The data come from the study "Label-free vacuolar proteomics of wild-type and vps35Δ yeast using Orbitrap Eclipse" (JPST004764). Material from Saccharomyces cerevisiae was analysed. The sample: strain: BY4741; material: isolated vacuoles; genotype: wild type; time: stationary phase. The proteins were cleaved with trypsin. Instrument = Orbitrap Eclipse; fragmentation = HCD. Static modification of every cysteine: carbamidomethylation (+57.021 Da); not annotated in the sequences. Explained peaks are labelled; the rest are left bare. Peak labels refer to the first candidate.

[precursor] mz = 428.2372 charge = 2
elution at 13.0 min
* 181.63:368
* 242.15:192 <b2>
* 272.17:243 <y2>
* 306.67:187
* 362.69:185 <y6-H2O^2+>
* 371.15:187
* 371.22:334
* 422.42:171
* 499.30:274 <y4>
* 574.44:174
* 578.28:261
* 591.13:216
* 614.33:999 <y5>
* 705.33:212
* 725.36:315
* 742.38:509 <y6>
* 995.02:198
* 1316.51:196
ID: IQDLNPR (confident)
Chemical formula: C36H62N12O12
Theoretical neutral mass: 854.4610 Da
Share of listed intensity explained: 46%
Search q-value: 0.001
Organism: Saccharomyces cerevisiae